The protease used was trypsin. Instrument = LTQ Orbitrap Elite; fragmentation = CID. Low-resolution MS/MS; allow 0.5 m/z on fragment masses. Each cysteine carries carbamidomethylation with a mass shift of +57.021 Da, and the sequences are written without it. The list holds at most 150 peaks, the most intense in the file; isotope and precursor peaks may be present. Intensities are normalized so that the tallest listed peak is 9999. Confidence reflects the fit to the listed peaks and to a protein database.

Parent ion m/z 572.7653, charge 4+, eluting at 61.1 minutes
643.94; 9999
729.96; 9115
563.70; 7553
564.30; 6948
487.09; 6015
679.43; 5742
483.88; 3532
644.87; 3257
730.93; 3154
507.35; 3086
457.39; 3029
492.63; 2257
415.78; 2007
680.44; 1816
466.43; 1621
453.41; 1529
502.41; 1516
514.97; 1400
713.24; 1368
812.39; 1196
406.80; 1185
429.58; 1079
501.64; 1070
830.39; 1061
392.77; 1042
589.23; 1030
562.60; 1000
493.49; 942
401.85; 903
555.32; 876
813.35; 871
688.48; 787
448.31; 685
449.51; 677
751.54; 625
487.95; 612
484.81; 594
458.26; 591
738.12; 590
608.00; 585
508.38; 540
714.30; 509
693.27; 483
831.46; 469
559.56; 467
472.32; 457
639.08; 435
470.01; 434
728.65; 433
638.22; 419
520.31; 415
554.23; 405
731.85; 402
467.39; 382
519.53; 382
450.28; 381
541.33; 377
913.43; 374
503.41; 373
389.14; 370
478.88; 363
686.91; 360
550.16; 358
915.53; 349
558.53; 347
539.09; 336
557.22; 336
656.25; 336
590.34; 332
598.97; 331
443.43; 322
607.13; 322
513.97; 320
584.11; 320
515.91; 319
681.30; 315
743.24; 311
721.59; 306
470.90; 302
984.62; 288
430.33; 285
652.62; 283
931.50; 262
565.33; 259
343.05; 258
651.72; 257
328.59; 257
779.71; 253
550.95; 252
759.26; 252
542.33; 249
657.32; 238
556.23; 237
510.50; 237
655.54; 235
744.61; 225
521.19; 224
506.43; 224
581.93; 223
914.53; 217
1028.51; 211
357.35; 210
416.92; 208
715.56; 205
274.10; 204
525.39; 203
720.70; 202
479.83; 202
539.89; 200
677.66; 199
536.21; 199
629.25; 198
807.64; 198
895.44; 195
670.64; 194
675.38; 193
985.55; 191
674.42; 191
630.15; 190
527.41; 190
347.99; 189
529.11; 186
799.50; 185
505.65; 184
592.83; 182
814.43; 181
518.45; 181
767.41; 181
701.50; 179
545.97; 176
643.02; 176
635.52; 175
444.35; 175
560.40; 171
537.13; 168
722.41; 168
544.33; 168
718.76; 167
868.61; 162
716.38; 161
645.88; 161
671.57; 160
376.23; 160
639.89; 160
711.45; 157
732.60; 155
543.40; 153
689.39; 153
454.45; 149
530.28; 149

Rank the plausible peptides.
{"EGRPFSGVTACLDFCAHAHR": 0.99}

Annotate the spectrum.
b(8)^2	415.78
y(10)^3	429.58
y(11)^3	453.41
b(9)^2	466.43
y(12)^3	487.09
b(10)^2	501.64
y(8)^2	507.35
y(4)	520.31
y(9)^2	563.70
y(10)^2	643.94
y(11)^2	679.43
b(7)-18	713.24
y(12)^2	729.96
b(8)-18	812.39
b(8)	830.39
b(8)+i	831.46
b(9)	931.50

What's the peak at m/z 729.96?
What appears at m/z 729.96 is y(12)^2, namely the last 12 residues (TACLDFCAHAHR), charge 2+.